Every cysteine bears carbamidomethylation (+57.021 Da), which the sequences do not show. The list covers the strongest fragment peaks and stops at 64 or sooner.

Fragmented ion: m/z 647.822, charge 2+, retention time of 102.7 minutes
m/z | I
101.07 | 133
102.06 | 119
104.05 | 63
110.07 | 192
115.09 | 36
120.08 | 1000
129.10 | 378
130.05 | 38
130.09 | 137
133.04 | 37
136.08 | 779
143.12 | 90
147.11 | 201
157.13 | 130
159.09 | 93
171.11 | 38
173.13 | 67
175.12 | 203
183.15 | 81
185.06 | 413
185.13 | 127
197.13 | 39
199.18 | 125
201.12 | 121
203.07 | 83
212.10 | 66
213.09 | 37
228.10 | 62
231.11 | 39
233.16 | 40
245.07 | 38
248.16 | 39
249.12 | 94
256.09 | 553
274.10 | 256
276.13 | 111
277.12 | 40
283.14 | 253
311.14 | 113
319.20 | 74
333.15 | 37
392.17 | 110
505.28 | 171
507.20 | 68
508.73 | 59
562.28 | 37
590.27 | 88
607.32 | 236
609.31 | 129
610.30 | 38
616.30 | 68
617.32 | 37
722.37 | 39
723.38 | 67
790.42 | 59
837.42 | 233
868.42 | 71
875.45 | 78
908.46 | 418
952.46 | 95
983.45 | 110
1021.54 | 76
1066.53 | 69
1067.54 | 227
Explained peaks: 101.07 immonium Q, 120.08 immonium F, 129.10 y1-H2O, 130.09 y1-NH3, 147.11 y1, 157.13 internal AI-CO, 159.09 immonium W, 185.06 b2-H2O, 185.13 internal AI, 203.07 b2, 248.16 y2, 256.09 b3-H2O, 274.10 b3, 276.13 internal FQ, 319.20 y3, 333.15 internal GFQ, 505.28 y4, 837.42 y7, 908.46 y8, 1021.54 y9
Likeliest peptide: DSAIAGFQWATK
Reliability: 99%
Modified residues: none
Elemental formula: C59H87N15O18
Monoisotopic mass: 1293.6354 Da
Matched intensity: 51%
Cleavages seen: 8 of 11
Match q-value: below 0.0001
Precursor neutral mass: 1293.629 Da
Stretches of unproven order: D1-S2, G6-Q8

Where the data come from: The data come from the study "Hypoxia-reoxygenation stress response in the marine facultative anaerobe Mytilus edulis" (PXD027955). The sample under study is from Mytilus edulis. Proteins were proteolysed with trypsin. Run on Q Exactive.